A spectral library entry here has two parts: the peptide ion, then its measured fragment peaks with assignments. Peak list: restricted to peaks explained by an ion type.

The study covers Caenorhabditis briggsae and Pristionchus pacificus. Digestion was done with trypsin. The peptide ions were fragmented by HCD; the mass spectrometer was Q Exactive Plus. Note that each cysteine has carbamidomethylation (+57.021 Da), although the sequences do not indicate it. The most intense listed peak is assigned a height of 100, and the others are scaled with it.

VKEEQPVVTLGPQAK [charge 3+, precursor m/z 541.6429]
```
129.102 : 36 y1-H2O
147.113 : 9 y1
169.134 : 42 PV-CO internal
187.144 : 21 TL-CO internal
197.129 : 14 PV internal
201.123 : 17 y2-NH3
215.139 : 10 TL internal
226.119 : 7 QP internal
228.171 : 9 b2
296.197 : 7 PVV internal
307.660 : 11 b5²⁺
354.177 : 9 GPQA internal
356.187 : 39 b6²⁺
405.721 : 17 b7²⁺
443.261 : 32 y4
496.777 : 8 b9-H2O²⁺
500.283 : 100 y5
505.781 : 9 b9²⁺
597.288 : 13 b5-NH3
613.368 : 42 y6
711.366 : 9 b6
714.415 : 82 y7
810.435 : 41 b7
813.484 : 83 y8
909.506 : 11 b8
992.538 : 11 b9-H2O
1010.555 : 10 b9
```
ID confidence: confident, 99%